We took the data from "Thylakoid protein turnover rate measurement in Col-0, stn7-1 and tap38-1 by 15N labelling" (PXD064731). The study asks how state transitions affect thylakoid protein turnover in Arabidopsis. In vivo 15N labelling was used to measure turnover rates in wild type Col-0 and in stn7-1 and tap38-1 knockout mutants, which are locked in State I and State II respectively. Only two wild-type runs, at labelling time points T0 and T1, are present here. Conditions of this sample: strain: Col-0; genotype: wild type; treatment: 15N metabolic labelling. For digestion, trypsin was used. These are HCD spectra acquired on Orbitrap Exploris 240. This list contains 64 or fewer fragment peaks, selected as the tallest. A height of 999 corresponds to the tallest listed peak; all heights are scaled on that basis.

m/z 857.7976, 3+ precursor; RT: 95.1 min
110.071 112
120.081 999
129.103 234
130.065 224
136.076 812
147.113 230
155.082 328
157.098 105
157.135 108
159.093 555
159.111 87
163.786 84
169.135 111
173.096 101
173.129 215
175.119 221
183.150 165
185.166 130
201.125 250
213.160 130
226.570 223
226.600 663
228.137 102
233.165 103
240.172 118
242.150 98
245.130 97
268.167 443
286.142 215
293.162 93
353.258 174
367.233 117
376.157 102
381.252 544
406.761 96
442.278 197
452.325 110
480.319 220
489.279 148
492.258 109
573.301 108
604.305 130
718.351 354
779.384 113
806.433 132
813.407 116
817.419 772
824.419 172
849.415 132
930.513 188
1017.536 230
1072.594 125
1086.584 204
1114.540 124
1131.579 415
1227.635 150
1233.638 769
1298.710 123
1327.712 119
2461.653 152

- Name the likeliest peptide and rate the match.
  VGELTGLLTSDLGALNSIVNDNISR
Confidence: confident, 99%

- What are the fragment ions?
  y(1) at 175.119 | y(4) at 489.279 | y(5) at 604.305 | y(6) at 718.351 | y(7) at 817.419 | y(8) at 930.513 | y(9) at 1017.536 | y(10) at 1131.579 | b(2) at 157.098 | b(3) at 286.142 | b(11) at 1086.584 | b(14) at 1327.712 | y(10)-NH3 at 1114.540 | y(11)-NH3 at 1227.635 | a(2) at 129.103 | internal LGA at 242.150